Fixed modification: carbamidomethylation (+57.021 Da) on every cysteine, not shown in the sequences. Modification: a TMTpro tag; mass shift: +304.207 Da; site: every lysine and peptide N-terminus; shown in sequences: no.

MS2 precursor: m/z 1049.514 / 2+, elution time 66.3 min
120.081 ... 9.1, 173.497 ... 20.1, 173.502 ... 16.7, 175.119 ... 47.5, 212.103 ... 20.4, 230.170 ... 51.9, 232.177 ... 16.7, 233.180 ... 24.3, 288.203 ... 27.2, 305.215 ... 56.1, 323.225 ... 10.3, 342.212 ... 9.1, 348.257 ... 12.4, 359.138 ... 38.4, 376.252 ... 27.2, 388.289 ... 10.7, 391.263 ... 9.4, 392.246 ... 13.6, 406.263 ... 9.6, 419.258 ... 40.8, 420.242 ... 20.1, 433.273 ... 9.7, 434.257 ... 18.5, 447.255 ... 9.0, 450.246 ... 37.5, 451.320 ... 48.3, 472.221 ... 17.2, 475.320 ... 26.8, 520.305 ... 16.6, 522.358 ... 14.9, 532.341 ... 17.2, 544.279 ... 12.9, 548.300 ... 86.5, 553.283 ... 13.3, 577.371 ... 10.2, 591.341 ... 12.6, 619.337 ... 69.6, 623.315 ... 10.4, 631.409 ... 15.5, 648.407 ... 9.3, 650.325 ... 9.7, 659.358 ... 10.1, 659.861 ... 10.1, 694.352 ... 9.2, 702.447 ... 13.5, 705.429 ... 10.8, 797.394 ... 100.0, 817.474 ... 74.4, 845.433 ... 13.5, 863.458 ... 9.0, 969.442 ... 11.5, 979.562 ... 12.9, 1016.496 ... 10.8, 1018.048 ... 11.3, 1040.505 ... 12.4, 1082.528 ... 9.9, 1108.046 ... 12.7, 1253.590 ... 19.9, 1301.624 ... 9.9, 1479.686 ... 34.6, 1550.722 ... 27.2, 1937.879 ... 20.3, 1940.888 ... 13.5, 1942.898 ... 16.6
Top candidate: NEAPEGNLGDFAEFQR [99%]
Chemical formula: C85[13C]7H137N23[15N]2O31 | Monoisotopic mass: 2097.0088 Da | Matched intensity: 45% | Bond coverage: 10 of 15 | Source protein: General transcription factor IIIC subunit 4 (Gtf3c4, A0A8I6AGY8) | Organism: Rattus norvegicus | Residues the ladder does not order: P4-E5, G6-N7, G9-D10, A12-E13, F14-Q15
Fragment ions:
ion	m/z
Imm-F	120.081
y1	175.119
whole tag	305.215
a1	391.263
b1	419.258
y3	450.246
a2	520.305
b2	548.300
a3	591.341
b3	619.337
y5	650.325
y6	797.394
b5	845.433
y8	969.442
b7	1016.496
parent-H2O++	1040.505
y9	1082.528
y11	1253.590
b10	1301.624
y13	1479.686
y14	1550.722

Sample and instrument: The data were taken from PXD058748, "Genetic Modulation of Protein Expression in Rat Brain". Sample source (organism): Rattus norvegicus. The sample: material: whole brain. Protease: trypsin. Precursors were fragmented using HCD; instrument: Orbitrap Fusion.